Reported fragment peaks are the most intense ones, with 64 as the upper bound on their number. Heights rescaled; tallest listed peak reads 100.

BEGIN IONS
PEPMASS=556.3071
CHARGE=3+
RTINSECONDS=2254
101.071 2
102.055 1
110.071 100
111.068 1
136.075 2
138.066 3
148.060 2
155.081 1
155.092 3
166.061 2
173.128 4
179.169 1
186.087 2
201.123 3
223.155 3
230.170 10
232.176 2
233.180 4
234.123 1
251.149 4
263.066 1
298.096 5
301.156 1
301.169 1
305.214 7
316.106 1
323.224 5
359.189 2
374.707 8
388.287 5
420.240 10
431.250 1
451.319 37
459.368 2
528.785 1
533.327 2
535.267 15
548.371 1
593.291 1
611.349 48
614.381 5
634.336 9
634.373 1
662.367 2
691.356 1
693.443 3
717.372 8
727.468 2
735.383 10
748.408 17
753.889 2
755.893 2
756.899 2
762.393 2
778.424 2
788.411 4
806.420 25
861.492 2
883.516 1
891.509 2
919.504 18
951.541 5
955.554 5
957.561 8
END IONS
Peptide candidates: {"(tmtpro)-DDVTALHC(cam)K(tmtpro)": 0.99}
Modified residues: a TMTpro tag on the N-terminus, carbamidomethylation on C8 and a TMTpro tag on K9
Theoretical neutral mass: 1665.9005 Da
Bonds covered: 8 of 8
From protein: Signal recognition particle subunit SRP72 (SRP72, O76094)
Position in protein: 43-51
Species: Homo sapiens
Residues the ladder does not order: none
Marked peaks:
451.319: y1
611.349: y2
748.408: y3
374.707: y3^2+
861.492: y4
431.250: y4^2+
420.240: b1
535.267: b2
634.336: b3
735.383: b4
806.420: b5
919.504: b6
528.785: b7^2+
717.372: b4-H2O
788.411: b5-H2O
778.424: a5
891.509: a6
173.128: int. VT-CO
201.123: int. VT
223.155: int. LH-CO
251.149: int. LH
298.096: int. HC(cam)
110.071: H immonium
305.214: tag ion

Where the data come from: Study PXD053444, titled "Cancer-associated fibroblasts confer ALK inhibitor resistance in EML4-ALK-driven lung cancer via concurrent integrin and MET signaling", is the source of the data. Sample species: Homo sapiens. Recorded for this sample: run type: fraction series; extract: whole proteome (no phospho-enrichment); tmt channels: vehicle (DMSO) or ALK inhibitor (AL1), monoculture or coculture with fibroblasts, 4 replicates each; fraction: 11. Cleavage enzyme: trypsin. Which instrument and fragmentation? Q Exactive and HCD.